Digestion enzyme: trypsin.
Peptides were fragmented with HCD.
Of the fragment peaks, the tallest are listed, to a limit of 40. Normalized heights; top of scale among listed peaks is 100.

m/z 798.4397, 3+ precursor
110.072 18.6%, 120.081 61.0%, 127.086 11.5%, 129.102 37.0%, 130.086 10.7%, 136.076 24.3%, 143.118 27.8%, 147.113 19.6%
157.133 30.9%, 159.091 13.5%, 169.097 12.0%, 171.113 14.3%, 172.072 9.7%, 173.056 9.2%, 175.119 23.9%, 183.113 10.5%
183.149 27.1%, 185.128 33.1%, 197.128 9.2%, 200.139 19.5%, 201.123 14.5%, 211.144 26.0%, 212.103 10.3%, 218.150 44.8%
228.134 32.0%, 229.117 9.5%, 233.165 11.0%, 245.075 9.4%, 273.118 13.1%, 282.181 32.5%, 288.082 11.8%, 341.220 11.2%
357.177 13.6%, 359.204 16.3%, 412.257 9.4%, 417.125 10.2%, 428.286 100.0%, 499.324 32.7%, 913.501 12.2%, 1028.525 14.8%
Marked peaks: 147.11 -> y1 | 218.15 -> y2 | 428.29 -> y4 | 499.32 -> y5 | 913.50 -> y9 | 1028.53 -> y10 | 185.13 -> b2 | 412.26 -> b4 | 129.10 -> y1-H2O | 130.09 -> y1-NH3 | 200.14 -> y2-H2O | 201.12 -> y2-NH3 | 157.13 -> a2 | 228.13 -> int. VAG | 273.12 -> int. TGN | 282.18 -> int. IAP | 288.08 -> int. DGD | 341.22 -> int. LLN | 357.18 -> int. NLE | 417.13 -> int. DGDE
Candidate: ALLNLEVTGNVAGIDGDEIAPLAK (90%)
PTMs: none
Formula: C105H177N27O36
Monoisotopic mass: 2392.2850 Da
Intensity explained: 59%
Bond coverage: 8 of 23
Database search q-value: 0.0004
Residues the ladder does not order: A1-L2, L3-N4, L5-I14, G16-I19, P21-L22